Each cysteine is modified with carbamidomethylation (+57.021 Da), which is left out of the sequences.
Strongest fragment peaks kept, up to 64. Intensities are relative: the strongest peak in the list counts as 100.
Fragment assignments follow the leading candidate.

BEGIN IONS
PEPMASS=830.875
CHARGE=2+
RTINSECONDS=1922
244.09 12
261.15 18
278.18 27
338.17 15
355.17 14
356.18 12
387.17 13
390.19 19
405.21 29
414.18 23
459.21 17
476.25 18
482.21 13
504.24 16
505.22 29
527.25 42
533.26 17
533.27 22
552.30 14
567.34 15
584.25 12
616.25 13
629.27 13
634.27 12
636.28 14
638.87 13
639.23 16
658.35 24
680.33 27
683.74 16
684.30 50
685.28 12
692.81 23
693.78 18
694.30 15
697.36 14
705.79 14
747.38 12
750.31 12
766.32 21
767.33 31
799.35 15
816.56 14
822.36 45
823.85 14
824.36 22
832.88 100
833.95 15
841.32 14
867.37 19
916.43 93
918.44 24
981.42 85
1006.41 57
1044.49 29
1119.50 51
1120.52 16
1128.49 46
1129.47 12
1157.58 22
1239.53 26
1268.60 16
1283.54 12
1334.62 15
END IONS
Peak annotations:
y2 +NK	261.15
y3 +E	390.19
y4 +D	505.22
y6 +NF	766.32
y7 +T	867.37
y8 +N	981.42
y9 +F	1128.49
y11++ +QQ	692.81
b3 +YLQ	405.21
b4 +Q	533.27
b5 +F	680.33
y5-H2O	634.27
y8-H2O++	482.21
y10-NH3	1239.53
y11-NH3++	684.30
prec-NH3++	822.36
Possible peptides:
  YLQQFNTNFDENK (almost certain)
PTMs: none
Explained intensity: 32%
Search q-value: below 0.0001

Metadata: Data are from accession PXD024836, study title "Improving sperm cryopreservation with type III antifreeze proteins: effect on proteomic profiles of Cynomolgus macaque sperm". The sample: organism: Macaca fascicularis; material: sperm. Proteins were cut into peptides with trypsin. MS instrument: timsTOF Pro.